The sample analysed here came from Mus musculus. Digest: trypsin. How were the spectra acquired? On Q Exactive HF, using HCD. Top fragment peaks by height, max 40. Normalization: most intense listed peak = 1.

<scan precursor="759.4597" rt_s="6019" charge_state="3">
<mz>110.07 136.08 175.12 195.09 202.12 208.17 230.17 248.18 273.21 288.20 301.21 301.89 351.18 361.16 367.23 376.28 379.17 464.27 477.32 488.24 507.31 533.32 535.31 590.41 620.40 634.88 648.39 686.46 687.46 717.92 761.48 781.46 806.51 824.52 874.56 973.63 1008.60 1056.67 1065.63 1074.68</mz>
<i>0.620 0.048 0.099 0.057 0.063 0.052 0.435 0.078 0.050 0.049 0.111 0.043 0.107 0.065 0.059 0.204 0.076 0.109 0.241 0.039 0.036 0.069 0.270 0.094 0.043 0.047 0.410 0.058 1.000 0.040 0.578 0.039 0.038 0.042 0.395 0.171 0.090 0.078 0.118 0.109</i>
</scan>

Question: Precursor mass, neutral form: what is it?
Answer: 2275.357 Da, where the mass equals 3 times (m/z − 1.00728).

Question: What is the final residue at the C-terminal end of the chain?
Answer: The residue is lysine (K).

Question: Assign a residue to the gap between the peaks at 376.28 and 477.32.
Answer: Difference 101.04, in line with threonine (T) (residue mass 101.05).

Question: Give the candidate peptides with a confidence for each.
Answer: [+229.1629]-AYAILLVTHGPSHPITK[+229.1629] (confidence 99%)

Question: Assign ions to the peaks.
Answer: 110.07: immonium H; 136.08: immonium Y; 195.09: int HG; 230.17: whole tag; 273.21: a1; 301.21: b1; 376.28: y1; 379.17: int HGPS; 464.27: b2; 477.32: y2; 507.31: a3; 533.32: y8++; 535.31: b3; 590.41: y3; 620.40: a4; 634.88: b10++; 648.39: b4; 687.46: y4; 717.92: b12-H2O++; 761.48: b5; 806.51: y5-H2O; 824.52: y5; 874.56: b6; 973.63: b7; 1008.60: y7; 1056.67: b8-H2O; 1065.63: y8; 1074.68: b8

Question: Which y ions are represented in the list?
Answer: y1, y2, y3, y4, y5, y7 and y8.